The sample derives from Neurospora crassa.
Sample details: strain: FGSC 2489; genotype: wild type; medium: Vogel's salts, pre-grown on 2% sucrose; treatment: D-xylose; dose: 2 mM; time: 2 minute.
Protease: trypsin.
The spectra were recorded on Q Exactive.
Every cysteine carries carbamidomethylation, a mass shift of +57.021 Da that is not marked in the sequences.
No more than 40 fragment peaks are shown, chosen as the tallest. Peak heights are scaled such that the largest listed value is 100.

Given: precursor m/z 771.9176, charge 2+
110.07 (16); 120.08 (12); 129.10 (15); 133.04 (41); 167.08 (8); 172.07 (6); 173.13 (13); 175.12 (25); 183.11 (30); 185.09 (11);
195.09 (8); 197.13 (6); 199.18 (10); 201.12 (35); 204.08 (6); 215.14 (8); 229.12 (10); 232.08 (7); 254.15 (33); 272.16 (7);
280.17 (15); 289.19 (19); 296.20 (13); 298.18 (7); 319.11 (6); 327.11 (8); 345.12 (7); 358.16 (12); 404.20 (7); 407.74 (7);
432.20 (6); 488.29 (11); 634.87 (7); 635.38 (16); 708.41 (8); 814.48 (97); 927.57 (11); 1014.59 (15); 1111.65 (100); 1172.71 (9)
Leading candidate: LSACPSLPTVQTLR - 0.99
Chemical formula: C66H115N19O21S; Theoretical neutral mass: 1541.8236 Da; Share of listed intensity explained: 75%; Bonds covered: 7 of 13; Protein: Uncharacterized protein (NCU09499, Q7S1H2); Species: Neurospora crassa; Order taken from the database: L1-S2, P8-L13
Peaks accounted for:
133.04 immonium C(cam)
167.08 PS-H2O internal
173.13 a2
175.12 y1
183.11 b2-H2O
185.09 PS internal
197.13 TL-H2O internal
201.12 b2
204.08 AC-CO internal
215.14 TL internal
232.08 AC internal
254.15 b3-H2O
272.16 b3
280.17 PSL-H2O internal
298.18 PSL internal
319.11 SAC internal
327.11 CPS-H2O internal
345.12 CPS internal
404.20 a4
407.74 y7 2+
432.20 b4
814.48 y7
927.57 y8
1014.59 y9
1111.65 y10